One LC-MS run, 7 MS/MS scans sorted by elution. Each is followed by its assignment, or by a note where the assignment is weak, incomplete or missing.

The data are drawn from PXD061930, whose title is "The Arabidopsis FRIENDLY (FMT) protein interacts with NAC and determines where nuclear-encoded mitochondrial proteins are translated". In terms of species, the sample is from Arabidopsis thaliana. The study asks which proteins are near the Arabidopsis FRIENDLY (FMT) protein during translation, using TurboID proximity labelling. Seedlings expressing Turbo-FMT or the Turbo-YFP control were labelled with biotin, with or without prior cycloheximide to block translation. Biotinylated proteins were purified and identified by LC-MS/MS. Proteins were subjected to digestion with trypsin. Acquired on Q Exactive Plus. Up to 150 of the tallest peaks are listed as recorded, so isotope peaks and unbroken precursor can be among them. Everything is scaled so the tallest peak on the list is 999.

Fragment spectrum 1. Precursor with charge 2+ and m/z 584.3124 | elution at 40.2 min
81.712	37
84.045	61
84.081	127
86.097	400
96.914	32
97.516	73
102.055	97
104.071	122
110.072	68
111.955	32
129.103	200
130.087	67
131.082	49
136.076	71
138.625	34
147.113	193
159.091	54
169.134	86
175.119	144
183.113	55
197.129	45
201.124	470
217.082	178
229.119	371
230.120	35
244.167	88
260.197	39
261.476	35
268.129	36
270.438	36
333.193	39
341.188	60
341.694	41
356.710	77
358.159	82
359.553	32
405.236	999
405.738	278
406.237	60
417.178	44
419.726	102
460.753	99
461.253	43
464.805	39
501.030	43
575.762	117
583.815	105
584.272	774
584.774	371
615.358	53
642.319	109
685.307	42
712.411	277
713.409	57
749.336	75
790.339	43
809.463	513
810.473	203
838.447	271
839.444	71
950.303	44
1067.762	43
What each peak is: 147.11 (y1+) | 244.17 (y2+) | 615.36 (y5+) | 712.41 (y6+) | 356.71 (y6++) | 809.46 (y7+) | 405.24 (y7++) | 229.12 (b2+) | 358.16 (b3+) | 129.10 (y1-H2O+) | 130.09 (y1-NH3+) | 460.75 (y8-H2O++) | 201.12 (a2+) | 583.82 (precursor++) | 84.05 (imm. E-H2O) | 84.08 (imm. K-NH3) | 86.10 (imm. L/I) | 102.06 (imm. E) | 230.12 (b2+ 13C) | 405.74 (y7++ 13C) | 406.24 (y7++ 13C2) | 461.25 (y8-H2O++ 13C) | 713.41 (y6+ 13C) | 810.47 (y7+ 13C)
Shortlist:
  DLEPPSQRPK as its M+1 isotope: 0.99
Mods: none
Molecular formula: C50H83N15O17
Observed mass: 1166.610 Da (M+1 peak)

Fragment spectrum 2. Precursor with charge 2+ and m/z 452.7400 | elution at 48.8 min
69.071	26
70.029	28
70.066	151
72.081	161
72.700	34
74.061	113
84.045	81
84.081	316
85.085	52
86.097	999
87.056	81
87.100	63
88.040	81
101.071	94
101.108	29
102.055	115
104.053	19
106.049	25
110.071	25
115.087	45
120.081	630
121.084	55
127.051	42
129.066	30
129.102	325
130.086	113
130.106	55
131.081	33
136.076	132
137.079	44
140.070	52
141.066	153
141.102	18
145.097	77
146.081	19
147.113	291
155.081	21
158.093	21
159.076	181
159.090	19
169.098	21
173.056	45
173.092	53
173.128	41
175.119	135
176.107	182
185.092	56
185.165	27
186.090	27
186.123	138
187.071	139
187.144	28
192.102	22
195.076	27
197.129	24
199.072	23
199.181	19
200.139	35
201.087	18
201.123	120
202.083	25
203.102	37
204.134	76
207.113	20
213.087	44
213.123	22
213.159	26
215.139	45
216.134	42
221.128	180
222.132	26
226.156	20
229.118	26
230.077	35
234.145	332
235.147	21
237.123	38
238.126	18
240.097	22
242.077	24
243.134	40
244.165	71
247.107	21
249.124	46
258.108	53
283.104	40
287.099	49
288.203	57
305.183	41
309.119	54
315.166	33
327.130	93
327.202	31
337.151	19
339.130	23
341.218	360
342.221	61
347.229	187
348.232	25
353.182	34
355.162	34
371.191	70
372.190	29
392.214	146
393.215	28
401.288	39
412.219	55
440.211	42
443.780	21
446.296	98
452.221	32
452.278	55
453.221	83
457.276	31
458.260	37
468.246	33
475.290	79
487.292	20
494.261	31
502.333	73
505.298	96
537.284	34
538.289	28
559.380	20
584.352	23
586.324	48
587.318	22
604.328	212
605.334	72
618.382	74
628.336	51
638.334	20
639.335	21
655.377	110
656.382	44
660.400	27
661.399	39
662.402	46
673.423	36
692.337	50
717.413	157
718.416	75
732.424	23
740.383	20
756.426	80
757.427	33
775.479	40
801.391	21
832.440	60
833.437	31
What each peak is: 147.11 (y1+) | 234.15 (y2+) | 305.18 (y3+) | 505.30 (y5+) | 618.38 (y6+) | 732.42 (y8+) | 173.06 (b2+) | 230.08 (b3+) | 287.10 (b4+) | 129.10 (y1-H2O+) | 130.09 (y1-NH3+) | 216.13 (y2-H2O+) | 487.29 (y5-H2O+) | 88.04 (a1+) | 202.08 (a3+) | 315.17 (int GGLS) | 84.08 (imm. K-NH3) | 86.10 (imm. L/I) | 101.11 (imm. K) | 85.09 (imm. K-NH3 13C) | 87.10 (imm. L/I 13C) | 130.11 (y1-H2O+ 13C) | 235.15 (y2+ 13C)
Shortlist:
  DGGGLSLASK: 0.90
Mods: none
Molecular formula: C37H65N11O15
Error: -0.8 ppm
Observed mass: 903.465 Da
Peptide ends: one end was not made by the enzyme

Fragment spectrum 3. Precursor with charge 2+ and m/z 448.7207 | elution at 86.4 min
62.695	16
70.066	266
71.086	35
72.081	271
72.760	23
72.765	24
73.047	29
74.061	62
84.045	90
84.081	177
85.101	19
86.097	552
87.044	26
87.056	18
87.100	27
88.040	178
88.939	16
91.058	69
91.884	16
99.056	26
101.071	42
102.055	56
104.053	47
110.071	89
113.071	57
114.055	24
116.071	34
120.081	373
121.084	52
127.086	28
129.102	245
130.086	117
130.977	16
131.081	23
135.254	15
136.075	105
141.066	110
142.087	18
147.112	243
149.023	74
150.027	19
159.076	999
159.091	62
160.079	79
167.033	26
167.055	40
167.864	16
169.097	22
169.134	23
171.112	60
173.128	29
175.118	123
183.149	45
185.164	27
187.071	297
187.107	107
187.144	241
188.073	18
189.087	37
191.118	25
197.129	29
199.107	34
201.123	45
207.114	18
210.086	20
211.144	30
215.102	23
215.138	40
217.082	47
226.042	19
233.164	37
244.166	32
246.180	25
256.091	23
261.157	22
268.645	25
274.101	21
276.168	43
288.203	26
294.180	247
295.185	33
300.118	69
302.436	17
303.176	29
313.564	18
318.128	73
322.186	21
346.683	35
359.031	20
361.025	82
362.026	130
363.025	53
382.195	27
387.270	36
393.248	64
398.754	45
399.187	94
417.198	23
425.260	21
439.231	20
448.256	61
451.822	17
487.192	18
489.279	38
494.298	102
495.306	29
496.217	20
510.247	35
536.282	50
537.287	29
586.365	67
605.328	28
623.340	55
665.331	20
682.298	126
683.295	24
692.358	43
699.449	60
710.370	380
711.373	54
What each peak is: 147.11 (y1+) | 294.18 (y2+) | 393.25 (y3+) | 494.30 (y4+) | 623.34 (y5+) | 710.37 (y6+) | 187.07 (b2+) | 274.10 (b3+) | 129.10 (y1-H2O+) | 130.09 (y1-NH3+) | 276.17 (y2-H2O+) | 605.33 (y5-H2O+) | 692.36 (y6-H2O+) | 346.68 (y6-H2O++) | 256.09 (b3-H2O+) | 88.04 (a1+) | 159.08 (a2+) | 173.13 (int TV-CO) | 189.09 (int SE-CO) | 201.12 (int TV) | 217.08 (int SE) | 300.12 (int SET-H2O) | 318.13 (int SET) | 417.20 (int SETV) | 72.08 (imm. V) | 74.06 (imm. T) | 84.05 (imm. E-H2O) | 84.08 (imm. K-NH3) | 102.06 (imm. E) | 120.08 (imm. F) | 121.08 (imm. F 13C) | 160.08 (a2+ 13C) | 188.07 (b2+ 13C) | 295.19 (y2+ 13C) | 495.31 (y4+ 13C) | 711.37 (y6+ 13C)
Shortlist:
  DASETVFK: 0.99
Mods: none
Molecular formula: C39H61N9O15
Error: -2.1 ppm
Observed mass: 895.427 Da
Peptide ends: one end was not made by the enzyme

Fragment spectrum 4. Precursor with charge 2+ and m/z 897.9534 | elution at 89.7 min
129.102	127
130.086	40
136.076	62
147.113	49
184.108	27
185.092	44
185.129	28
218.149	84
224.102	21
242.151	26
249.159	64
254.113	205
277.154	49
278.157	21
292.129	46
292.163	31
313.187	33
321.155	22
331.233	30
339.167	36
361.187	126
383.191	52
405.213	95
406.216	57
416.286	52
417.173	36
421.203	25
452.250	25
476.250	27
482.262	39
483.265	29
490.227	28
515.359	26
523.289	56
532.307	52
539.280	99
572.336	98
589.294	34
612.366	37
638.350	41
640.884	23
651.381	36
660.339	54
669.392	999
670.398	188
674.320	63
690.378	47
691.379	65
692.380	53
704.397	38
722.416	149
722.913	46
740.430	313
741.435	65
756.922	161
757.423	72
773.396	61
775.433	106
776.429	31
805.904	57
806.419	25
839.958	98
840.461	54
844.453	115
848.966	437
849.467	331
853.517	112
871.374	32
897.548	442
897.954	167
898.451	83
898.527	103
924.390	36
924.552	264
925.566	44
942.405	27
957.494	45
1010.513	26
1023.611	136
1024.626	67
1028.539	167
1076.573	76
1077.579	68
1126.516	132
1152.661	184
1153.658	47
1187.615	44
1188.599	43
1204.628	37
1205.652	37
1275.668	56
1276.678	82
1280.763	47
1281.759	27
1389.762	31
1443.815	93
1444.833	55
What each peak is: 147.11 (y1+) | 218.15 (y2+) | 331.23 (y3+) | 572.34 (y6+) | 669.39 (y7+) | 740.43 (y8+) | 853.52 (y9+) | 924.55 (y10+) | 1023.61 (y11+) | 1152.66 (y12+) | 1280.76 (y13+) | 640.88 (y13++) | 1443.82 (y14+) | 722.42 (y14++) | 805.90 (y15++) | 185.09 (b2+) | 871.37 (b7+) | 942.41 (b8+) | 1126.52 (b10+) | 129.10 (y1-H2O+) | 130.09 (y1-NH3+) | 651.38 (y7-H2O+) | 756.92 (y15-H3PO4++) | 254.11 (b3-H3PO4+) | 417.17 (b4-H3PO4+) | 674.32 (b6-H3PO4+) | 773.40 (b7-H3PO4+) | 924.39 (b8-H2O+) | 957.49 (b9-H3PO4+) | 1028.54 (b10-H3PO4+) | 848.97 (precursor-H3PO4++) | 897.95 (precursor++) | 185.13 (int AL) | 292.16 (int YK) | 339.17 (int PPGS) | 452.25 (int PPGSI) | 523.29 (int PPGSIA) | 136.08 (imm. Y) | 670.40 (y7+ 13C) | 722.91 (y14++ 13C) | 741.44 (y8+ 13C) | 757.42 (y15-H3PO4++ 13C) | 849.47 (precursor-H3PO4++ 13C) | 898.45 (precursor++ 13C) | 1153.66 (y12+ 13C) | 1281.76 (y13+ 13C)
Shortlist:
  SPS[+79.9663]YKEVALAPPGSIAK: 0.99
Mods: phosphorylation on S3
Molecular formula: C78H128N19O27P
Error: -2.3 ppm
Observed mass: 1793.892 Da

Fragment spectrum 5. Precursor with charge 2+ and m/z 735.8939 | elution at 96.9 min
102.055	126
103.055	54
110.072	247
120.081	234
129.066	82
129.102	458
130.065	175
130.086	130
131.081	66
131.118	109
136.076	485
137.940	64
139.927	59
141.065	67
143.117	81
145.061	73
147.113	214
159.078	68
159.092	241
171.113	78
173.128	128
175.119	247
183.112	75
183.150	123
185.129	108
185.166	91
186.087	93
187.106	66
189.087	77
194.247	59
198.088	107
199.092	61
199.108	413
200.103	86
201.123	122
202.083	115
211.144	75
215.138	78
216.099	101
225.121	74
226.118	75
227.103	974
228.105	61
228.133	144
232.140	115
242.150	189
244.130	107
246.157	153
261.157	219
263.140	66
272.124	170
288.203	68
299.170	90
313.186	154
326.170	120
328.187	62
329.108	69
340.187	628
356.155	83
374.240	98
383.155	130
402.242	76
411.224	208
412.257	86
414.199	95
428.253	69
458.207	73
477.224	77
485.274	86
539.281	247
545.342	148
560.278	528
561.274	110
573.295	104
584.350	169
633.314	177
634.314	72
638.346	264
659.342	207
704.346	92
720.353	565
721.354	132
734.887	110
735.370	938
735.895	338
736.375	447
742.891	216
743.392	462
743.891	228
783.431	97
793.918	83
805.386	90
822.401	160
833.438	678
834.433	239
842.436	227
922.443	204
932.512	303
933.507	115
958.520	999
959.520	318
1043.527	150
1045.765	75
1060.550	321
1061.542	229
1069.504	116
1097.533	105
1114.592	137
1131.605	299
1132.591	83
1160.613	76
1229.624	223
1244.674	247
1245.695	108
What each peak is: 147.11 (y1+) | 261.16 (y2+) | 374.24 (y3+) | 633.31 (y6+) | 720.35 (y7+) | 833.44 (y8+) | 932.51 (y9+) | 1060.55 (y10+) | 1131.61 (y11+) | 1244.67 (y12+) | 227.10 (b2+) | 340.19 (b3+) | 411.22 (b4+) | 539.28 (b5+) | 638.35 (b6+) | 1097.53 (b11+) | 129.10 (y1-H2O+) | 130.09 (y1-NH3+) | 244.13 (y2-NH3+) | 1043.53 (y10-NH3+) | 1114.59 (y11-NH3+) | 199.11 (a2+) | 735.90 (precursor++) | 299.17 (int AQV) | 313.19 (int LAQ) | 412.26 (int LAQV) | 428.25 (int QVIS) | 102.06 (imm. E) | 228.11 (b2+ 13C) | 634.31 (y6+ 13C) | 721.35 (y7+ 13C)
Shortlist:
  PELAQVISGSDLNK: 0.99
Mods: none
Molecular formula: C63H107N17O23
Error: +0.5 ppm
Observed mass: 1469.773 Da
Peptide ends: one end was not made by the enzyme

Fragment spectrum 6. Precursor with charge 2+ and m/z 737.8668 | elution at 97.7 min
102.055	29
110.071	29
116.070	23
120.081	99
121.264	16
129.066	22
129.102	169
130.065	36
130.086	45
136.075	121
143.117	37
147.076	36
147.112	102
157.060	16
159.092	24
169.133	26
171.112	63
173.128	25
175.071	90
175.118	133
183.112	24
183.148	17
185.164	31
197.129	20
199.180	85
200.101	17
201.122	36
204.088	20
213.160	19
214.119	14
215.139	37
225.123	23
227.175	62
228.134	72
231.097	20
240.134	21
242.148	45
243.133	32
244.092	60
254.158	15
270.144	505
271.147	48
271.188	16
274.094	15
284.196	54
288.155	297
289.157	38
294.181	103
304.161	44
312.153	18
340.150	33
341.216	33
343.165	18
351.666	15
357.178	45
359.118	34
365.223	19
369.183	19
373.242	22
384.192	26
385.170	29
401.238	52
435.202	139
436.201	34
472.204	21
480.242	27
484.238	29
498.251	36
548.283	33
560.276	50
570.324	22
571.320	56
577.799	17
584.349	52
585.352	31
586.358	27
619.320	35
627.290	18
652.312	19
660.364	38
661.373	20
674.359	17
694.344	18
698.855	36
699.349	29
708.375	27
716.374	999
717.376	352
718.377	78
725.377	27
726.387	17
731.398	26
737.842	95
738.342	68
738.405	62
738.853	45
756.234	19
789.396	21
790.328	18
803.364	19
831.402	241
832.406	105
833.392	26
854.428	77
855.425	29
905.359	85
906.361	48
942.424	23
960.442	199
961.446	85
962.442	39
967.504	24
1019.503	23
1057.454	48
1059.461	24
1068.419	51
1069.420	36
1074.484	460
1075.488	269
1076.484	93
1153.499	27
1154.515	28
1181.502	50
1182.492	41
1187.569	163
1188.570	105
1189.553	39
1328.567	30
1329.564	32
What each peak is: 175.12 (y1+) | 304.16 (y2+) | 435.20 (y3+) | 548.28 (y4+) | 619.32 (y5+) | 716.37 (y6+) | 831.40 (y7+) | 960.44 (y8+) | 1074.48 (y9+) | 1187.57 (y10+) | 694.34 (y12++) | 175.07 (b2+) | 288.16 (b3+) | 401.24 (b4+) | 942.42 (y8-H2O+) | 1057.45 (y9-NH3+) | 157.06 (b2-H2O+) | 270.14 (b3-H2O+) | 498.25 (b5-NH3+) | 147.08 (a2+) | 373.24 (a4+) | 173.13 (int SL-CO) | 183.11 (int SL-H2O) | 199.18 (int LL-CO) | 201.12 (int SL) | 227.18 (int LL) | 228.13 (int LN) | 244.09 (int NE) | 341.22 (int LLN) | 357.18 (int LNE) | 359.12 (int NED) | 472.20 (int LNED) | 102.06 (imm. E) | 271.15 (b3-H2O+ 13C) | 289.16 (b3+ 13C) | 436.20 (y3+ 13C) | 717.38 (y6+ 13C) | 718.38 (y6+ 13C2) | 832.41 (y7+ 13C) | 961.45 (y8+ 13C) | 962.44 (y8+ 13C2) | 1075.49 (y9+ 13C) | 1076.48 (y9+ 13C2) | 1188.57 (y10+ 13C)
Shortlist:
  SSLLNEDPAIMER: 0.99
Mods: none
Molecular formula: C61H103N17O23S
Error: +3.9 ppm
Observed mass: 1473.719 Da
Peptide ends: one end was not made by the enzyme

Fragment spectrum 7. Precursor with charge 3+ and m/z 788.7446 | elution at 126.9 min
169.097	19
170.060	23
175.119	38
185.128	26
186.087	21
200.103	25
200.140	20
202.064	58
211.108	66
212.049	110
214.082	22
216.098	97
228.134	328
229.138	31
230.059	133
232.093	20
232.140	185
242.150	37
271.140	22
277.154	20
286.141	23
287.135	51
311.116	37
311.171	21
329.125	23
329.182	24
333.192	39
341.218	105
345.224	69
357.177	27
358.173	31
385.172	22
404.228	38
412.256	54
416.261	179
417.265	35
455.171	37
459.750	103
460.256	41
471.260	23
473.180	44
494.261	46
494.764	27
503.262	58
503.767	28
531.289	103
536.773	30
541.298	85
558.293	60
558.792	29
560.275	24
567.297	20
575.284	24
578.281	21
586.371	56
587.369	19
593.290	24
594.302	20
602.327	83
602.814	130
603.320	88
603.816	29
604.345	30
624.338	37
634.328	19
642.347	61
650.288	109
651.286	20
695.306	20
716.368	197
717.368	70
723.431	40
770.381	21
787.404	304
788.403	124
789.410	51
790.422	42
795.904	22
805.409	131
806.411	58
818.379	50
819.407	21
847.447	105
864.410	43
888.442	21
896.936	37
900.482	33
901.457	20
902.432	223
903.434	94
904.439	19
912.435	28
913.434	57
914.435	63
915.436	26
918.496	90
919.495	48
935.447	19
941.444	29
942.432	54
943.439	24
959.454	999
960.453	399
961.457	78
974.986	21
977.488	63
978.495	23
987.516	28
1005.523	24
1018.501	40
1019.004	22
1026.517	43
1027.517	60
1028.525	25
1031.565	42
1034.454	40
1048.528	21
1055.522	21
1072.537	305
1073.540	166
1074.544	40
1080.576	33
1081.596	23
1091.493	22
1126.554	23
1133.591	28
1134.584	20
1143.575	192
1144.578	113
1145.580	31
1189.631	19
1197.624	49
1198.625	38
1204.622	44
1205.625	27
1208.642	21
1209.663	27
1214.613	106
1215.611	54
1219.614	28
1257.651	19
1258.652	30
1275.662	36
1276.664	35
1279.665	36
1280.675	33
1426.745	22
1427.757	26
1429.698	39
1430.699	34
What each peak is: nothing assigned
Shortlist: none found
Observed mass: 2363.212 Da